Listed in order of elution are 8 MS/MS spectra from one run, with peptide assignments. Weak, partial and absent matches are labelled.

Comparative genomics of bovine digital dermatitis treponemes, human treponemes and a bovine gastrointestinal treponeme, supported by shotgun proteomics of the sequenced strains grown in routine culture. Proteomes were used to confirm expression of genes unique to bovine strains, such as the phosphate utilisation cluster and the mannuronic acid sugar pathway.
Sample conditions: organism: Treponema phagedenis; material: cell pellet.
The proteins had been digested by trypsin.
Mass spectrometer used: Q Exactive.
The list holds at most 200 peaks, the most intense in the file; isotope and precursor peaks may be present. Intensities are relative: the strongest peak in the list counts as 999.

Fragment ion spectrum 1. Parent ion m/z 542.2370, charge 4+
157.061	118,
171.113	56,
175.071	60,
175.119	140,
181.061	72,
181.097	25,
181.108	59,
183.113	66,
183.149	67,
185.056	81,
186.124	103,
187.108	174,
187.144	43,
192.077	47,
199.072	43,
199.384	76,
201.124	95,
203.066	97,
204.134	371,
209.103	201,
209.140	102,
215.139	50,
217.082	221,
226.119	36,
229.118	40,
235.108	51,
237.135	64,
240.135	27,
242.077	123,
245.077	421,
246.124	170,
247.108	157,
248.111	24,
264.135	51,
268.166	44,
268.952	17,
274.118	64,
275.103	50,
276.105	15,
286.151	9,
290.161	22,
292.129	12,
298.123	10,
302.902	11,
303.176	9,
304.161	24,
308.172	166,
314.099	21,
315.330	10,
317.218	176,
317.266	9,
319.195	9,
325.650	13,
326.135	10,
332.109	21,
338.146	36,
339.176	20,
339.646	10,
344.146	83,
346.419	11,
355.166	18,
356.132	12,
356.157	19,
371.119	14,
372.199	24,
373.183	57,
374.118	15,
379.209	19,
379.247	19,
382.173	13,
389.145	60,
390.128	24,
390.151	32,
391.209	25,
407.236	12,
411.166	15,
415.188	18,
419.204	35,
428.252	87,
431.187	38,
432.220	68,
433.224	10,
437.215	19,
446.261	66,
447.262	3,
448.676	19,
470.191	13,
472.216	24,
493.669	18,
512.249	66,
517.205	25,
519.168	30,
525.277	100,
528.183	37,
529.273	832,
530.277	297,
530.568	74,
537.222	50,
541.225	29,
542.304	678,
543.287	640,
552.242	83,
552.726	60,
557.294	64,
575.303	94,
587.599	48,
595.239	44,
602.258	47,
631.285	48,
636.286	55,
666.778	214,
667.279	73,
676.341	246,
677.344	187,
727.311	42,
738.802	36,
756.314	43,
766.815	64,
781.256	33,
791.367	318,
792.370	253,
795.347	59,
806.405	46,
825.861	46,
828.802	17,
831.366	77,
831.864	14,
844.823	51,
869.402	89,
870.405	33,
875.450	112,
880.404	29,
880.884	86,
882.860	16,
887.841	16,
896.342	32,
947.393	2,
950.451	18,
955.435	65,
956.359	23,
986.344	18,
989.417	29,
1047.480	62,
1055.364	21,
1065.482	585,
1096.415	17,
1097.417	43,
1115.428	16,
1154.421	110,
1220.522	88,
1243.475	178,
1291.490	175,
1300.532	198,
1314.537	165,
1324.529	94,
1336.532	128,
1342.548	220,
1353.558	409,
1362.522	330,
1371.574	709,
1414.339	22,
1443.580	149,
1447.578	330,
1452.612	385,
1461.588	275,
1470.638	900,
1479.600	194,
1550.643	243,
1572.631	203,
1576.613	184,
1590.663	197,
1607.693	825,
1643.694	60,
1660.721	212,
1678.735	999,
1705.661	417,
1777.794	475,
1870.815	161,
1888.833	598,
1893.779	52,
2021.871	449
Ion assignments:
171.11 int VA
175.07 int SD-CO
181.11 int AH-CO
185.06 int SD-H2O
186.12 y2-H2O
187.11 y2-NH3
201.12 int EV-CO
203.07 int SD
204.13 y2
209.10 int AH
209.14 int HV-CO
217.08 int DE-CO
229.12 int EV
237.14 int HV
242.08 b3-H2O
245.08 int DE
308.17 int VAH
314.10 int SDE-H2O
317.22 y3
326.14 int DEV-H2O
332.11 int SDE
339.65 b7-H2O++
344.15 int DEV
356.13 y6-NH3++
371.12 b4-H2O
379.21 int AHVA
428.25 y4-H2O
437.22 int EVAH
446.26 y4
447.26 y4 M+1
470.19 b5-H2O
557.29 y5-H2O
575.30 y5
636.29 y18+++
727.31 y14-NH3++
795.35 y15-H2O++
880.40 y17-H2O++
880.88 y17-NH3++
956.36 y8
1096.42 y10-H2O
1300.53 y12
1353.56 y13-H2O
1371.57 y13
1470.64 y14
1590.66 y15-NH3
1607.69 y15
1660.72 y16-H2O
1678.74 y16
1777.79 y17
1888.83 y18-H2O
2021.87 y19
Putative peptide: GSDEVAHVASVSANNDEEIGK + a calcium ion in place of two protons (+37.947 Da) (site open), probability 0.90

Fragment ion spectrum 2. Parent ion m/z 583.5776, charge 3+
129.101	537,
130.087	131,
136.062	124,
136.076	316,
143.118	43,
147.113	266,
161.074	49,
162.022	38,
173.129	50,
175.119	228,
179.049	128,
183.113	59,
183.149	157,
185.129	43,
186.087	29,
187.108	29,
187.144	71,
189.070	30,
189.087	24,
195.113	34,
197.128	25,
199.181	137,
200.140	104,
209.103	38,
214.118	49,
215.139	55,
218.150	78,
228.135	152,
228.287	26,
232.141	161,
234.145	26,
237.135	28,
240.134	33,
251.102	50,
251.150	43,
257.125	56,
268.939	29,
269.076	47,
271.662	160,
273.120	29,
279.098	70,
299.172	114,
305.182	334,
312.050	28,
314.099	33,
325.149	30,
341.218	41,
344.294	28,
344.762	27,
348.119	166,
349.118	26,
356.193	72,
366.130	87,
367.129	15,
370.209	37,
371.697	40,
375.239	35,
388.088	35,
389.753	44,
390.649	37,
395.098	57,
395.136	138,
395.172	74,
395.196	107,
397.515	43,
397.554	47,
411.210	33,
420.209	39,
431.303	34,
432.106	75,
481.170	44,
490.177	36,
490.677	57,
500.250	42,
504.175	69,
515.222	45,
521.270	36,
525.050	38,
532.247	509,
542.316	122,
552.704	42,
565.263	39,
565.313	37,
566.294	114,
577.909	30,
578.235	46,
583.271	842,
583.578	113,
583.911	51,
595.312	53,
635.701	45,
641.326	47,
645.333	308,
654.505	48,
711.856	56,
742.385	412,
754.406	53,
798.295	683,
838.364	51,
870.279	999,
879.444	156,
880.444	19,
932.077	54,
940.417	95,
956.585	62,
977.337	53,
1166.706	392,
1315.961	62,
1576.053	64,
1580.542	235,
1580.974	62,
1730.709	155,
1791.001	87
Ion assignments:
161.07 a2
175.12 y1
189.07 b2
228.14 int LGG
232.14 y2
371.70 y8++
504.18 b9++
515.22 y6-NH3
532.25 y6
552.70 b10++
577.91 precursor-NH3+++
583.58 precursor+++
583.91 precursor+++ M+1
645.33 y7
742.39 y8
870.28 b8
879.44 y9
880.44 y9 M+1
Putative peptide: GMSMNPVDHPLGGGEGR with a calcium ion in place of two protons (+37.947 Da) (unlocalised), probability 0.40; alternatively something else, probability 0.60

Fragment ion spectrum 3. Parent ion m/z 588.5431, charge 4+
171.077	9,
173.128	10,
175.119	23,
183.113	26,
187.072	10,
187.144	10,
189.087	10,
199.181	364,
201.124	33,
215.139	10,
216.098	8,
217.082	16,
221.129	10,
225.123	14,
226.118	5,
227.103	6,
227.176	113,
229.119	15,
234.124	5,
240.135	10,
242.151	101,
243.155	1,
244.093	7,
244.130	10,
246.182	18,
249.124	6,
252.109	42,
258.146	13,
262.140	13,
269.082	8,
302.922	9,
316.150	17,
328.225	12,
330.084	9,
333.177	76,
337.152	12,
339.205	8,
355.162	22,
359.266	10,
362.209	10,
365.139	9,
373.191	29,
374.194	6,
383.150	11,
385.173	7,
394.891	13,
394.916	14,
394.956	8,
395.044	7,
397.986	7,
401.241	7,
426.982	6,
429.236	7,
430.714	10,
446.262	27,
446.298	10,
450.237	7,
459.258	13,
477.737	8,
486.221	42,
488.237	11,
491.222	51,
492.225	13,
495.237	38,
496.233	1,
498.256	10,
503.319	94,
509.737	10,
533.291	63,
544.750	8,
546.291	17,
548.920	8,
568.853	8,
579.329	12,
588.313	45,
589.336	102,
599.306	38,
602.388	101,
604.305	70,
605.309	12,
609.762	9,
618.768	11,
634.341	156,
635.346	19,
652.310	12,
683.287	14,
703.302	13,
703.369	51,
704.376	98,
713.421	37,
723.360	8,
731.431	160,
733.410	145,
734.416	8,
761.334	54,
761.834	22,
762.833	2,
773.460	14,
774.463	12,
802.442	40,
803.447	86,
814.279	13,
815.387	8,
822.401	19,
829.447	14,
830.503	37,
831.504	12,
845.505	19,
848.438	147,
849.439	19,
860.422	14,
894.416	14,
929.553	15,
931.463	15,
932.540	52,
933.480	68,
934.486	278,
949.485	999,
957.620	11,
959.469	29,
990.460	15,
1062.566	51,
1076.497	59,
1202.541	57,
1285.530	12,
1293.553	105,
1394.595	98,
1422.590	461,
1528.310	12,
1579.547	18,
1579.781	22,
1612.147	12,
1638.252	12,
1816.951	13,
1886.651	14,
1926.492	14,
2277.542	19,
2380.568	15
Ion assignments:
215.14 y4-NH3++
226.12 int VGS-H2O
240.14 int GSL-H2O
244.13 int VGS
246.18 y2
252.11 b2
258.15 int GSL
359.27 y3
365.14 b3-H2O
383.15 b3
430.71 b7++
446.30 y4
495.24 b8++
496.23 b4
503.32 y5
602.39 y6
609.76 b10-H2O++
618.77 b10++
713.42 y7-H2O
731.43 y7
761.33 b13++
761.83 b13++ M+1
830.50 y8
831.50 y8 M+1
860.42 b7
1076.50 b9
1293.55 b11
1394.60 a12
1422.59 b12
Putative peptide: HNMILGH[+57.0215]ESC[+57.0215]GEVVEVGSLVK, probability 0.70; alternatively something else, probability 0.30

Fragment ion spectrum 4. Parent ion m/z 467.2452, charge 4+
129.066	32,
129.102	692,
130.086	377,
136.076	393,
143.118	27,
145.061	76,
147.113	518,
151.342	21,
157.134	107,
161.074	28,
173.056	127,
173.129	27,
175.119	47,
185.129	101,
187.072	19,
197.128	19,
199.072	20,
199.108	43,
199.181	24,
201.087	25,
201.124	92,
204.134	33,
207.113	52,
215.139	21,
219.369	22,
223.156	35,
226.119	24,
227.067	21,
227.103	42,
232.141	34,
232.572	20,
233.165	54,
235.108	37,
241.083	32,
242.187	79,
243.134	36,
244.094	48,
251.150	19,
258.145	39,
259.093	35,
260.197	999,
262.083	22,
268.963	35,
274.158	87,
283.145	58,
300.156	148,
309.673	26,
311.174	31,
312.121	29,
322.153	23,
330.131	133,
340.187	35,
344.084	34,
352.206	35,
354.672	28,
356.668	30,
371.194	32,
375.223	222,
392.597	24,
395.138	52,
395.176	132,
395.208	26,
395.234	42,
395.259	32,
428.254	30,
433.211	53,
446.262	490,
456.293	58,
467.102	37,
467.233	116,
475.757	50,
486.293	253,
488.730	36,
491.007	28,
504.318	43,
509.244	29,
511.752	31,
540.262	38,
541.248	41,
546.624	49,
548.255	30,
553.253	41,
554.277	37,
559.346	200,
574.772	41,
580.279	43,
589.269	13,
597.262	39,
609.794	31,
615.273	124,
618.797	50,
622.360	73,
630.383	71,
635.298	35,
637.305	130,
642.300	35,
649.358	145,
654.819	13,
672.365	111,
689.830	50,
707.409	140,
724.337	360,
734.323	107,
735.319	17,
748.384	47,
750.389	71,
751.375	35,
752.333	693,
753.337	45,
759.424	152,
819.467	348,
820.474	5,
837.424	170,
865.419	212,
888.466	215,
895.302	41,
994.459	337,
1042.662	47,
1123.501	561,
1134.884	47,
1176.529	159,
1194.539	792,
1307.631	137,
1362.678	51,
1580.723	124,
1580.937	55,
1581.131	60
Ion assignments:
129.10 y1-H2O
130.09 y1-NH3
147.11 y1
201.12 a2
242.19 y2-H2O
244.09 int N[+0.9840]GA
258.15 a3
260.20 y2
300.16 int IAD
312.12 int EEA-H2O
330.13 int EEA
371.19 int AIAD
375.22 y3
428.25 y4-H2O
433.21 b8++
446.26 y4
509.24 int DKQH
546.62 y15+++
554.28 b10++
559.35 y5
609.79 b11-H2O++
618.80 b11++
630.38 y6
759.42 y7
837.42 a8
865.42 b8
888.47 y8
1307.63 b12
Putative peptide: IN[+0.9840]GADKQHIEEAIADLK, probability 0.98

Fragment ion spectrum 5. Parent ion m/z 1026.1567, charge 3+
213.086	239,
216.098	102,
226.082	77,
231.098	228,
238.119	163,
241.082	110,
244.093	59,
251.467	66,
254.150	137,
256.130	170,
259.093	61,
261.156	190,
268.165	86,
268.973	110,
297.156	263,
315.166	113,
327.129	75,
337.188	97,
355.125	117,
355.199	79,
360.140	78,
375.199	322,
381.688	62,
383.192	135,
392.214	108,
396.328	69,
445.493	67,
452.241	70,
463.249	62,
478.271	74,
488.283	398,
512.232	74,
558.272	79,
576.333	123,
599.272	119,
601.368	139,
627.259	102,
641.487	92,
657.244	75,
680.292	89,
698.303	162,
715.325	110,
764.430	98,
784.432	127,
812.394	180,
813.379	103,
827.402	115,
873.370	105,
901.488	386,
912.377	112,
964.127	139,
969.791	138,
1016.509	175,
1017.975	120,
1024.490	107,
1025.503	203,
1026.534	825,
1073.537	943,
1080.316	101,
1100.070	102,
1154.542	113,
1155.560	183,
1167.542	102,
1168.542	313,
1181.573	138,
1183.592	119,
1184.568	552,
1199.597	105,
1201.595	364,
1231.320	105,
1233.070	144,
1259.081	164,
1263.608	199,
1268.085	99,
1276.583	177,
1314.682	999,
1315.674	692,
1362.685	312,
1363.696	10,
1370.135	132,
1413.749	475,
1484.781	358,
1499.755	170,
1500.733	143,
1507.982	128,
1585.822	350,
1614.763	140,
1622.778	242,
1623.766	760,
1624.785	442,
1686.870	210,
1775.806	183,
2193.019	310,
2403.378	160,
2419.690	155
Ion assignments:
268.17 b3
392.21 y4
463.25 y5
576.33 y6
784.43 y8
1017.98 y18++
1024.49 b12-H2O
1167.54 y22-NH3++
1233.07 y23++
1263.61 y12
1268.09 y24-NH3++
1276.58 y24++
1362.69 y13
1363.70 y13 M+1
1370.14 b27-NH3++
1499.76 y14
1614.76 y15
2193.02 y20
Putative peptide: GIPASVSNSAGTFIC[+57.0215]N[+0.9840]HVC[+57.0215]YGVAHLAASSK, probability 0.85; alternatively something else, probability 0.15

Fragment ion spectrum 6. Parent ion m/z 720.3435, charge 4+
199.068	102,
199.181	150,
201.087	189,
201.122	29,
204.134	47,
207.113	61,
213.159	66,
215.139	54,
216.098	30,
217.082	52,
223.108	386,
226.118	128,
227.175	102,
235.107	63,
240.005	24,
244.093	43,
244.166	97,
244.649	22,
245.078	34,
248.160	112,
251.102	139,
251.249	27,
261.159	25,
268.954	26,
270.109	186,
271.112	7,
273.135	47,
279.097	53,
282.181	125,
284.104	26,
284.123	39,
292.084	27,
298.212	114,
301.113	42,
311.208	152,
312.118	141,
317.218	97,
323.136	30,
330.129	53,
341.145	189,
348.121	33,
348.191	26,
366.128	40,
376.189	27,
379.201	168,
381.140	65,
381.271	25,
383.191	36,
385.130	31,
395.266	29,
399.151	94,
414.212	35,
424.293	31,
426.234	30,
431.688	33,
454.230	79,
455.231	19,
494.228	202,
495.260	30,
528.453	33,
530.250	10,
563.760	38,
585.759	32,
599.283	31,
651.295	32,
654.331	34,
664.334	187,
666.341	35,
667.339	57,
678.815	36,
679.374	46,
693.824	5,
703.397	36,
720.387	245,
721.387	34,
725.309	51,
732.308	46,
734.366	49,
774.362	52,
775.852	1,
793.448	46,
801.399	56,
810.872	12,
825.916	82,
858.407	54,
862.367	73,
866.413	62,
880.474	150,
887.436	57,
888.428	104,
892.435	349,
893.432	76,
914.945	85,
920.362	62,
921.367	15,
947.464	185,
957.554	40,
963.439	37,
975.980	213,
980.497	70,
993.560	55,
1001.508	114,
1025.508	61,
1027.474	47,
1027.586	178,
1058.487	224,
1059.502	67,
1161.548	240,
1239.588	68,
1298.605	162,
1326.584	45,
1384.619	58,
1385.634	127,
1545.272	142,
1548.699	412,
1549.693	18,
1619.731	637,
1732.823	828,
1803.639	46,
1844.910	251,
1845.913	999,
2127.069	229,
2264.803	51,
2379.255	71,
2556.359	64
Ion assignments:
199.18 int II-CO
201.09 b2
201.12 int IS
207.11 int AY-CO
217.08 int ES
223.11 int SY-CO
226.12 int GPA
227.18 int II
235.11 int AY
248.16 y2
251.10 int SY
270.11 int DGP
271.11 int DGP M+1
279.10 int YD
282.18 int PAI
298.21 int AII
312.12 b3-H2O
330.13 b3
341.15 int DGPA
348.12 int N[+0.9840]MT
348.19 int IAY
366.13 int SYD
379.20 y3
385.13 int SHC[+57.0215]
395.27 int PAII
399.15 b4-H2O
494.23 y4
664.33 y6
801.40 y7
858.41 y15-NH3++
888.43 y8
914.95 y16-NH3++
920.36 b9
921.37 b9 M+1
1001.51 y9
1161.55 y10
1298.61 y11
1385.63 y12
1548.70 y13
1549.69 y13 M+1
1619.73 y14
1732.82 y15
1845.91 y16
2127.07 y19
Putative peptide: EAESYDGPAIIIAYSHC[+57.0215]ISHGIN[+0.9840]MTK, probability 0.99

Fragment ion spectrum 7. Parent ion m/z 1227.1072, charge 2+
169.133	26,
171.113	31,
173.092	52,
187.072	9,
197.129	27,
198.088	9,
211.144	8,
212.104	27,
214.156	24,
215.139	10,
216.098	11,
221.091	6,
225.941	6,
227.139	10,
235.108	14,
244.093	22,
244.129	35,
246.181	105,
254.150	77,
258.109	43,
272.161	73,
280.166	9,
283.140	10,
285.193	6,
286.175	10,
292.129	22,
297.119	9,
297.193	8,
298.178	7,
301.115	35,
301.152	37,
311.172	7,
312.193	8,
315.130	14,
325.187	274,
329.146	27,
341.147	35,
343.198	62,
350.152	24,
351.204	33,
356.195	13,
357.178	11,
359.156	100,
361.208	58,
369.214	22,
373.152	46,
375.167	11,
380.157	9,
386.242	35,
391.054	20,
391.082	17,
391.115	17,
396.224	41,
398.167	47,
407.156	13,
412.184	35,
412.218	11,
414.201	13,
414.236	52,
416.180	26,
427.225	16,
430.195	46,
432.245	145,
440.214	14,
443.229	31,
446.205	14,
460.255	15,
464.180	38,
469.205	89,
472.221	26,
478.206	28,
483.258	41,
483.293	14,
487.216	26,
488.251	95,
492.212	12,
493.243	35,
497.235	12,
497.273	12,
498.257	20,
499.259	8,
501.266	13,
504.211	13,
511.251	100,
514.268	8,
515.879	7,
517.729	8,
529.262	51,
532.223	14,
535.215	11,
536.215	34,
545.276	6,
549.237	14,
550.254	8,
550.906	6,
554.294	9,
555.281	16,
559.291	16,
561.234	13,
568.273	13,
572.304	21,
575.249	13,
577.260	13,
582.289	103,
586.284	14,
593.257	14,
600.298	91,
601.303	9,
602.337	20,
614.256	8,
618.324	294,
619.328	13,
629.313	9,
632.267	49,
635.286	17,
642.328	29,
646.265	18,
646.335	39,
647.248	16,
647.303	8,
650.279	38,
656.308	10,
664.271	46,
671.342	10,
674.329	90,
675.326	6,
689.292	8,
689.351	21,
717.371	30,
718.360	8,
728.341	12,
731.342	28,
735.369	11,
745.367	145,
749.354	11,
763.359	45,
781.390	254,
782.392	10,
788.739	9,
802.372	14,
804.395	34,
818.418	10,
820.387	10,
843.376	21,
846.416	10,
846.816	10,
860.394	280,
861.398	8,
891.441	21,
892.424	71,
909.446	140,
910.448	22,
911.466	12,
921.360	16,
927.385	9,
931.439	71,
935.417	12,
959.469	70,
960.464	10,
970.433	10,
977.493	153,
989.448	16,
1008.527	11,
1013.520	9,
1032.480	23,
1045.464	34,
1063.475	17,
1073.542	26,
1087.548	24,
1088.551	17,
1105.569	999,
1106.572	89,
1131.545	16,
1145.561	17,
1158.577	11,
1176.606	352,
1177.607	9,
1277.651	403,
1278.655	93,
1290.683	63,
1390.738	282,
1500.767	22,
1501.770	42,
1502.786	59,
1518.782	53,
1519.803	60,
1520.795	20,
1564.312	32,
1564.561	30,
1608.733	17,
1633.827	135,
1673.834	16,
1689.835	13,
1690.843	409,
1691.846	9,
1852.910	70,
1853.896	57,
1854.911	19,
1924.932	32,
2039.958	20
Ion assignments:
169.13 int PV-CO
171.11 b2
173.09 int TA
187.07 int AD
197.13 int PV
215.14 int IT
216.10 int N[+0.9840]Q-CO
221.09 int YG
235.11 int AY
244.09 int N[+0.9840]Q
244.13 int TAA
246.18 y2
254.15 b3-H2O
258.11 int AAD
272.16 b3
286.18 int ITA
292.13 int QY
301.12 int GN[+0.9840]Q
325.19 b4-H2O
329.15 int AADA
343.20 b4
350.15 int YW
357.18 int N[+0.9840]QI
359.16 int TAAD
361.21 y3
369.21 int TAPV
373.15 int WAD
386.24 a5
396.22 b5-H2O
407.16 int DAYG
414.20 int GN[+0.9840]QI
414.24 b5
432.25 y4
464.18 int YGN[+0.9840]Q
472.22 int WADV
478.21 int QYW
488.25 int PVQY
501.27 a6
511.25 b6-H2O
529.26 b6
536.22 int YWAD
572.30 a7
582.29 b7-H2O
600.30 b7
601.30 b7 M+1
618.32 y5
619.33 y5 M+1
674.33 int PVQYW
675.33 int PVQYW M+1
735.37 a8
745.37 int PVQYWA
763.36 b8
781.39 y6
782.39 y6 M+1
802.37 b9-H2O
820.39 b9
891.44 y7-H2O
892.42 y7-NH3
909.45 y7
910.45 y7 M+1
935.42 b10
1045.46 b11-H2O
1063.48 b11
1087.55 y9-H2O
1088.55 y9-H2O M+1
1105.57 y9
1106.57 y9 M+1
1176.61 y10
1177.61 y10 M+1
1277.65 y11
1278.66 y11 M+1
1390.74 y12
1501.77 y13-NH3
1502.79 y13-NH3 M+1
1518.78 y13
1633.83 y14
1690.84 y15
1691.85 y15 M+1
1924.93 y17
2039.96 y18
Putative peptide: GITAADAYGN[+0.9840]QITAPVQYWADVK, probability 0.95

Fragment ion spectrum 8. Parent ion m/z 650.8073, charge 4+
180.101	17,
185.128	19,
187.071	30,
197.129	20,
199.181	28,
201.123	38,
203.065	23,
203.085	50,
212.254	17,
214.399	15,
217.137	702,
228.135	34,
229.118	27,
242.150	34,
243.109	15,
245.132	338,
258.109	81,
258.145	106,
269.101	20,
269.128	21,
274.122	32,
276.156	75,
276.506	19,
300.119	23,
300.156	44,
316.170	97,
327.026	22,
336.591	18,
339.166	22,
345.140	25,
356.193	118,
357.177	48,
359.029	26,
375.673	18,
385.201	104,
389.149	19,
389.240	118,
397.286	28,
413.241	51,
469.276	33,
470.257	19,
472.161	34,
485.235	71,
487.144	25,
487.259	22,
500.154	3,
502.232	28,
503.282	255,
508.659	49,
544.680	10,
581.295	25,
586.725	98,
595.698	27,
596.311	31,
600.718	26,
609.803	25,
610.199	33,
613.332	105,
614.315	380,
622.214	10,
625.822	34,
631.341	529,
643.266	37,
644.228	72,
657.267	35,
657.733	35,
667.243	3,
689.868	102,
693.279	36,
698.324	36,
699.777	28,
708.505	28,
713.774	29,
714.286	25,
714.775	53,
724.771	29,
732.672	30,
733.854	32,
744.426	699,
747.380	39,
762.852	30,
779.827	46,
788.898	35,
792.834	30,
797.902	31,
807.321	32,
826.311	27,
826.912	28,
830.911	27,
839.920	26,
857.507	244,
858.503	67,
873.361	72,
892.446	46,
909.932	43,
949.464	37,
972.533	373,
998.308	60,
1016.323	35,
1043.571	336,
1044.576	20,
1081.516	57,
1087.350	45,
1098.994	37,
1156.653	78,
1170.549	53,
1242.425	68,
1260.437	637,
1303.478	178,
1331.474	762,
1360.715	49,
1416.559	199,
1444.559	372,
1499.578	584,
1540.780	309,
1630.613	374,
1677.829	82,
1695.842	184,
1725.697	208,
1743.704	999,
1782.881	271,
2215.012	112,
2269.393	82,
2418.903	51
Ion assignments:
185.13 int AI
187.07 int AD
201.12 int DI-CO
203.07 int DS
203.09 int MA
217.14 a2
228.14 int NL
229.12 int DI
242.15 int IQ
243.11 int QN
245.13 b2
258.11 int AAD
258.15 y2-H2O
274.12 int MAA
276.16 y2
300.16 int LAD
316.17 b3
339.17 int NLE-H2O
345.14 int AADS
356.19 int IQN
357.18 int NLE
389.15 int MAAD
389.24 y3
413.24 int ILAD
469.28 int IIQN
485.24 int QNLE
502.23 b5
503.28 y4
613.33 y5-H2O
614.32 y5-NH3
631.34 y5
744.43 y6
747.38 y13++
788.90 y14-H2O++
797.90 y14++
839.92 y15-NH3++
857.51 y7
858.50 y7 M+1
949.46 y17++
972.53 y8
1043.57 y9
1044.58 y9 M+1
1098.99 y20-NH3++
1156.65 y10
1242.43 b12-H2O
1260.44 b12
1303.48 a13
1331.47 b13
1416.56 a14
1444.56 b14
1677.83 y15-H2O
1695.84 y15
1725.70 b17-H2O
1743.70 b17
1782.88 y16
Putative peptide: IMAADSNDSTTDAILADIIQNLEK with a calcium ion in place of two protons (+37.947 Da) (unlocalised), probability 0.90